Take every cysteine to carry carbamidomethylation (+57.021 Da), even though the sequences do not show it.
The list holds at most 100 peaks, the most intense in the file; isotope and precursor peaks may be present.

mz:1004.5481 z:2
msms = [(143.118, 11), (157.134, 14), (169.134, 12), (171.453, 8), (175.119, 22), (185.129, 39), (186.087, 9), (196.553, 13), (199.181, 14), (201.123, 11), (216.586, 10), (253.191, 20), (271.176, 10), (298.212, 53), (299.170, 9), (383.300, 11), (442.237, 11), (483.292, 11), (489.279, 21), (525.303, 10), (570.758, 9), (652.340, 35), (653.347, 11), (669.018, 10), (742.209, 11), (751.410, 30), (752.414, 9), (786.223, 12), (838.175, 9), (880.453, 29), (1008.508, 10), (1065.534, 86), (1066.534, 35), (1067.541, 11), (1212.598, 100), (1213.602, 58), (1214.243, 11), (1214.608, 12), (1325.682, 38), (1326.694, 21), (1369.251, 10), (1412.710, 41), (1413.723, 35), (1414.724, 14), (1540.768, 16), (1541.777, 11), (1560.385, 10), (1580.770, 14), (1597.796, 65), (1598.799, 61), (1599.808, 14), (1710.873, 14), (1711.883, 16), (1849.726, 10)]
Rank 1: LAIIGQSLFGQEVYSNLR [0.99]
PTMs: none
Molecular formula: C91H146N24O27
Mass error: +1.4 ppm
Share of listed intensity explained: 81%
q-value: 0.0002
Taxon: Sparus aurata
Order taken from the database: L1-A2, S15-L17
Fragment assignments: a2 157.134 | y1 175.119 | b2 185.129 | int. GQ 186.087 | int. SL 201.123 | y2-NH3 271.176 | b3 298.212 | int. IGQ 299.170 | y4 489.279 | y5 652.340 | y5 iso1 653.347 | y6 751.410 | y6 iso1 752.414 | y7 880.453 | y8 1008.508 | y9 1065.534 | y9 iso1 1066.534 | y9 iso2 1067.541 | y10 1212.598 | y10 iso1 1213.602 | y10 iso2 1214.608 | y11 1325.682 | y11 iso1 1326.694 | y12 1412.710 | y12 iso1 1413.723 | y12 iso2 1414.724 | y13 1540.768 | y13 iso1 1541.777 | y14-NH3 1580.770 | y14 1597.796 | y14 iso1 1598.799 | y14 iso2 1599.808 | y15 1710.873 | y15 iso1 1711.883

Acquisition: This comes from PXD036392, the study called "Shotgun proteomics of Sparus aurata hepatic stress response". The analysed material came from Sparus aurata. Digestion was done with trypsin. Data acquired on Q Exactive.